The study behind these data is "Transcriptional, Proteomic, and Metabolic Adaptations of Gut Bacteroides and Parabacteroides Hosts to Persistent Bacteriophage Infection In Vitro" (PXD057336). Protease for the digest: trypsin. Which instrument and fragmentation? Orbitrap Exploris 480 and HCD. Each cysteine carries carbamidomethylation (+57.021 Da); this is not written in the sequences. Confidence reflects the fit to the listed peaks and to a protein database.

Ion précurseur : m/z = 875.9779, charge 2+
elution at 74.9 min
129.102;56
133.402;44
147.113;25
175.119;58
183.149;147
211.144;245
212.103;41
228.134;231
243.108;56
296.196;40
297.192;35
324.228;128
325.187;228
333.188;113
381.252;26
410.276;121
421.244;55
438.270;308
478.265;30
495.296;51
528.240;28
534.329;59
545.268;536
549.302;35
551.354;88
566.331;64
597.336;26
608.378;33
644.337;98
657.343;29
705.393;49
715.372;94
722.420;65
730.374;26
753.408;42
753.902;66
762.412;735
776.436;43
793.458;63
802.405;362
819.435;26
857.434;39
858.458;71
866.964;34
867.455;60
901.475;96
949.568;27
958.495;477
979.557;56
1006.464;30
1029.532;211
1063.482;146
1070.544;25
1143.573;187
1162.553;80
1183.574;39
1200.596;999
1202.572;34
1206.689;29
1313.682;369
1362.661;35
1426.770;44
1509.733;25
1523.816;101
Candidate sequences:
1) INPLIGNAGVSAVPDSAR (prob. 99%)
PTMs: none | Molecular formula: C75H127N23O25 | Backbone bonds with an ion: 15 of 17 | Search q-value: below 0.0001 | Neutral mass: 1749.941 Da | Stretches of unproven order: P14-D15, S16-A17
Ion assignments:
| m/z | ion |
|---|---|
| 175.119 | y1 |
| 183.149 | int. PL-CO |
| 211.144 | int. PL |
| 212.103 | int. NP |
| 228.134 | b2 |
| 243.108 | int. GNA |
| 297.192 | a3 |
| 324.228 | int. PLI |
| 325.187 | b3 |
| 333.188 | y3 |
| 381.252 | int. PLIG |
| 410.276 | a4 |
| 421.244 | b4-NH3 |
| 438.270 | b4 |
| 495.296 | int. PLIGN |
| 528.240 | y5-NH3 |
| 534.329 | b5-NH3 |
| 545.268 | y5 |
| 551.354 | b5 |
| 566.331 | int. PLIGNA |
| 608.378 | b6 |
| 644.337 | y6 |
| 657.343 | y14²⁺ |
| 705.393 | b7-NH3 |
| 715.372 | y7 |
| 722.420 | b7 |
| 753.408 | y16-H2O²⁺ |
| 753.902 | y16-NH3²⁺ |
| 762.412 | y16²⁺ |
| 776.436 | b8-NH3 |
| 793.458 | b8 |
| 802.405 | y8 |
| 819.435 | y17²⁺ |
| 866.964 | prec-H2O²⁺ |
| 867.455 | prec-NH3²⁺ |
| 901.475 | y9 |
| 958.495 | y10 |
| 1029.532 | y11 |
| 1143.573 | y12 |
| 1183.574 | y13-NH3 |
| 1200.596 | y13 |
| 1206.689 | b13 |
| 1313.682 | y14 |
| 1426.770 | y15 |
| 1523.816 | y16 |